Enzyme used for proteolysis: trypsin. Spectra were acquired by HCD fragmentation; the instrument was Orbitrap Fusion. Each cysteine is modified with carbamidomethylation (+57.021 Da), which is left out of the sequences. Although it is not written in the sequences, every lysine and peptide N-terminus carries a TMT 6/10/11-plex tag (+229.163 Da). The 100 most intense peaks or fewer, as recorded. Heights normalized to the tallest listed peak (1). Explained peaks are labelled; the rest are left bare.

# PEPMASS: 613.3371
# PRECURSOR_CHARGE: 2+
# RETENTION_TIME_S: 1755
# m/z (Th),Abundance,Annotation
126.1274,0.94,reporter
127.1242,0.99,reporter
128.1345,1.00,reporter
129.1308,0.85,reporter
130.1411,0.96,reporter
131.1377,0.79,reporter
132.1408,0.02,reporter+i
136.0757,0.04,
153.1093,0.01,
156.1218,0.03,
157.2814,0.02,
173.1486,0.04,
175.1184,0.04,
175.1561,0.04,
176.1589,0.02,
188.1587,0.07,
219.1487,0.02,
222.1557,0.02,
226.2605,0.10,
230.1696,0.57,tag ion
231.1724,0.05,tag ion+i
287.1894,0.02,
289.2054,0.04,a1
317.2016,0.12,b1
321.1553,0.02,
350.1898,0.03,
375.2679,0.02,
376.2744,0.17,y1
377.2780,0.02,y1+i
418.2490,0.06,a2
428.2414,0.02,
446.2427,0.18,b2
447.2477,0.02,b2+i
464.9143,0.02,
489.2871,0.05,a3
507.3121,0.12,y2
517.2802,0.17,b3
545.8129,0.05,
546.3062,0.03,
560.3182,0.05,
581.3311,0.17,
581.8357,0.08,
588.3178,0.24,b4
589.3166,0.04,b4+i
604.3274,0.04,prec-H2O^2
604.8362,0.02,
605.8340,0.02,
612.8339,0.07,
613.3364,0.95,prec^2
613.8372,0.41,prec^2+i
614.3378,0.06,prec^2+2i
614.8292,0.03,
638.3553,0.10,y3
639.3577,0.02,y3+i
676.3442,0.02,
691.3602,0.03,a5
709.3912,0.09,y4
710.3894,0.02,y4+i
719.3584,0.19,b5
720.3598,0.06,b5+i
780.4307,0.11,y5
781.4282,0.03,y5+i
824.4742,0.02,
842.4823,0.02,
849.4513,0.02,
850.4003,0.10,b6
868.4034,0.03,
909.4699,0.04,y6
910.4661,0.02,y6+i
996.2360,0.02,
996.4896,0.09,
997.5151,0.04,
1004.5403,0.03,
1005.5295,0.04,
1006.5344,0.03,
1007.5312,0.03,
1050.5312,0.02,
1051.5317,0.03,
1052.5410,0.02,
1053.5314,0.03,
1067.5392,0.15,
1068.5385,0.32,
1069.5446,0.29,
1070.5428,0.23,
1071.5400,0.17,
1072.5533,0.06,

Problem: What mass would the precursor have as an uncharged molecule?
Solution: It is 1224.660 Da, since (m/z − 1.00728) × 2 gives that value.

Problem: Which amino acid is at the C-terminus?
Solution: Lysine [K].

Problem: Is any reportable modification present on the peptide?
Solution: No, there is none to report.

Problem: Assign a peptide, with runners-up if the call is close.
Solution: SEAAMMK
Confidence: almost certain, 99%

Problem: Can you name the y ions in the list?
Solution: y1, y2, y3, y4, y5 and y6.

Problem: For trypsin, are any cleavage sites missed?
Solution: None.

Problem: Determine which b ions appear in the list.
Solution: b1, b2, b3, b4, b5 and b6.